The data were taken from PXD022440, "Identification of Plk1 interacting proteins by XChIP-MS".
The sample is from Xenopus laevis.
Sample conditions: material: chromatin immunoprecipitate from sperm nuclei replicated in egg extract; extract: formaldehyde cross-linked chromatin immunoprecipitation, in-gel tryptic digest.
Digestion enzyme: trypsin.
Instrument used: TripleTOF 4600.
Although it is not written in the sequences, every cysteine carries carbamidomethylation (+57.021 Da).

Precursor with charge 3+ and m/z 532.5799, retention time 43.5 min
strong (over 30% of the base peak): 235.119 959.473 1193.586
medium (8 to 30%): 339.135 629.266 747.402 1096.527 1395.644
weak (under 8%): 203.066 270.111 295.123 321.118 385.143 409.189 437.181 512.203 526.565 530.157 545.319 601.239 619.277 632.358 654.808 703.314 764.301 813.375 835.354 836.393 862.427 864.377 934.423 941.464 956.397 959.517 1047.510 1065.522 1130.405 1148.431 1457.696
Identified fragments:
y5	545.319
y6 +S	632.358
y7 +D	747.402
y8 +D	862.427
y9 +P	959.473
y10 +H	1096.527
y11 +P	1193.586
y12++ +D	654.808
y13 +S	1395.644
y9-H2O	941.464
b3-H2O	270.111
b11-H2O	1148.431
p-H2O+++	526.565
int(SD)	203.066
int(PH)	235.119
int(SDPH)	437.181
Interpretation: EASDPHPDDSDVALK 99%
Modified residues: none | Formula: C66H102N18O28 | Monoisotopic mass: 1594.7111 Da | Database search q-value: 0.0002 | Observed mass: 1594.718 Da | Order not fixed by the main ion series: E1-A2, D11-K15